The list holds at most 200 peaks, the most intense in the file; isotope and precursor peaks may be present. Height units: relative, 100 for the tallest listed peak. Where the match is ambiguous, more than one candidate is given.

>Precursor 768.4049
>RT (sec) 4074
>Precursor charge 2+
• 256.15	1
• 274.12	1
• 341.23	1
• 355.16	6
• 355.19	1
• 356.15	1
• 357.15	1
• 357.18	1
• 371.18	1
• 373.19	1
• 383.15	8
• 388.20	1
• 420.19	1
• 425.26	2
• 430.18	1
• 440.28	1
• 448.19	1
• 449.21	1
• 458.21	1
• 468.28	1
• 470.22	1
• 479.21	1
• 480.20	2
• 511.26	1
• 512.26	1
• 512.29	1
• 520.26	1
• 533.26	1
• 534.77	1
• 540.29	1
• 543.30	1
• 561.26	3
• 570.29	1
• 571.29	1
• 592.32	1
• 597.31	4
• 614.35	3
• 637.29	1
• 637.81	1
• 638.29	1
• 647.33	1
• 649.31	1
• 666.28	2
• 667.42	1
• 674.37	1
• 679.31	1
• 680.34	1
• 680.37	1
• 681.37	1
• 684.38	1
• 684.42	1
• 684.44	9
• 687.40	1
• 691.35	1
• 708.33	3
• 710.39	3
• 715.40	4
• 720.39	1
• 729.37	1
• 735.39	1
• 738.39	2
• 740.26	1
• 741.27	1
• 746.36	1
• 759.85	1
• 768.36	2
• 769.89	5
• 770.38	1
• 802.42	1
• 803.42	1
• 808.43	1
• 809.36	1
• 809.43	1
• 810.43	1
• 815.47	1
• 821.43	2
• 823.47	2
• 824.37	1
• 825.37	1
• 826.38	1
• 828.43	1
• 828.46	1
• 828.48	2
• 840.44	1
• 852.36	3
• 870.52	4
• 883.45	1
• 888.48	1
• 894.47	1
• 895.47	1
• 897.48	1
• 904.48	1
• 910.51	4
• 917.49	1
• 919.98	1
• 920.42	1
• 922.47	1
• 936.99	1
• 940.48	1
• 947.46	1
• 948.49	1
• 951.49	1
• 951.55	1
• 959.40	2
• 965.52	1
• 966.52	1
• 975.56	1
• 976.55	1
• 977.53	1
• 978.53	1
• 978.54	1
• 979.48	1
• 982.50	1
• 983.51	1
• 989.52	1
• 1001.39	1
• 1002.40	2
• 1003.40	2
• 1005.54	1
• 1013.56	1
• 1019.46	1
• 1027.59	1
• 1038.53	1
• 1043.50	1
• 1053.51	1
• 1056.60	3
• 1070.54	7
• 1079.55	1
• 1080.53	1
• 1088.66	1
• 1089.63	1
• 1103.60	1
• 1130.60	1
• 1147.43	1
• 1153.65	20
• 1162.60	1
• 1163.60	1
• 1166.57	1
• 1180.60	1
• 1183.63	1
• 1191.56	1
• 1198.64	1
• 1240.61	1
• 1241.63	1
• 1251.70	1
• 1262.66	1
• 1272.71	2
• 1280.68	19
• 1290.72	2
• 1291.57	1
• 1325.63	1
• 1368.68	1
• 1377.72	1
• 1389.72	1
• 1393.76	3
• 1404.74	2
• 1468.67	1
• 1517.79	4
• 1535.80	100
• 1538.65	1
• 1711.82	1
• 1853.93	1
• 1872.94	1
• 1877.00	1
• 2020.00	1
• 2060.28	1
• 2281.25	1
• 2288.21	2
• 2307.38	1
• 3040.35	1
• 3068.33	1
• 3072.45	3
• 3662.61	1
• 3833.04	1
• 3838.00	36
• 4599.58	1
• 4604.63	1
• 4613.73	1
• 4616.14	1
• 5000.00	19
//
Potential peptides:
#1 MGGHPWWPSLIVR [0.99]
PTMs: none; Matched intensity: 41%; Bond coverage: 7 of 12; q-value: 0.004
Annotation: a4 355.16, b4 383.15, b5 480.20, b6 666.28, y6-NH3 667.42, y11++ 674.37, y6 684.44, b7 852.36, y7 870.52, y8 1056.60, y9 1153.65, y10-H2O 1272.71, y10 1290.72, y12 1404.74, precursor 1535.80

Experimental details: The sample originates from Adineta vaga. Experimental condition: material: whole animal soluble protein extract. Digestion was done with trypsin. Measured on timsTOF Pro.